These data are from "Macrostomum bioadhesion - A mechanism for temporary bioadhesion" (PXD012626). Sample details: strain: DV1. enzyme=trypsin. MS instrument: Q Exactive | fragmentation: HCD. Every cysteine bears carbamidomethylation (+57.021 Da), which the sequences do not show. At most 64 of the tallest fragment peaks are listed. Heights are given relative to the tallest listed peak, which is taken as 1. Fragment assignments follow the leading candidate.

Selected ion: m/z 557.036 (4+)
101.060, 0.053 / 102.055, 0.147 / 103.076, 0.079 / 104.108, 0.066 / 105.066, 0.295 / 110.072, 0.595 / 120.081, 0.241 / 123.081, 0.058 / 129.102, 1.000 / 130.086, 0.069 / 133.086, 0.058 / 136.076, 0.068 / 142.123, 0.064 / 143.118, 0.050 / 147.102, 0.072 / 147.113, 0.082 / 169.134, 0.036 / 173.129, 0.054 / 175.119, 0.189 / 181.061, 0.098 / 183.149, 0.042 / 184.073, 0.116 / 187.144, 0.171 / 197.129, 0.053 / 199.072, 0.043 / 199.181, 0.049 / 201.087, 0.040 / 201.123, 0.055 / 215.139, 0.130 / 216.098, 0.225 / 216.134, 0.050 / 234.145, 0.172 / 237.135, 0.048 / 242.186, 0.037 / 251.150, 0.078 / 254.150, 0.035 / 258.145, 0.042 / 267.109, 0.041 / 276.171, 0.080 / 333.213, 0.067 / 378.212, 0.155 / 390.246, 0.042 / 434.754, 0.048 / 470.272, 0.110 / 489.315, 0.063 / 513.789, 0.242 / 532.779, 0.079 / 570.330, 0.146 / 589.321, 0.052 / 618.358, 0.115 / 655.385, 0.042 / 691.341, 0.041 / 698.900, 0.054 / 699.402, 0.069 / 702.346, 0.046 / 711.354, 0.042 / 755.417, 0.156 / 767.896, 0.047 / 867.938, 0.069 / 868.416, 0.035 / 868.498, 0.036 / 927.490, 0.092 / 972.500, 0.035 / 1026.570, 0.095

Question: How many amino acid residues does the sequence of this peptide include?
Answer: 19 residues in total.

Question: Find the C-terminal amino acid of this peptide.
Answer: The residue is lysine (K).

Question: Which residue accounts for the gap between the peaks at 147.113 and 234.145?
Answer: The two peaks differ by 87.032; this matches serine (S), residue mass 87.032.

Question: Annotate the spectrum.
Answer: y(1) 147.11; y(2) 234.15; y(3) 333.21; y(4) 470.27; y(8) 927.49; y(9)++ 532.78; y(10)++ 589.32; y(12)++ 711.35; y(13)++ 767.90; y(15)++ 867.94; b(2) 216.10; b(6) 691.34; y(1)-H2O 129.10; y(1)-NH3 130.09; y(2)-H2O 216.13; y(12)-H2O++ 702.35; b(2)-NH3 199.07; Imm-E 102.06; Imm-H 110.07; Imm-F 120.08

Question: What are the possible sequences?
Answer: SQFKAELEDLHSQLEHVSK
Reliability: 99%
Further peaks fit a co-eluting peptide: LTLKNEESGLISALHEVSKR (4+), giving y(1) 175.12; b(2) 215.14; y(3) 390.25; y(4) 489.32; y(5) 618.36; b(6) 699.40; y(6) 755.42; y(7) 868.50; b(9) 972.50; y(9) 1026.57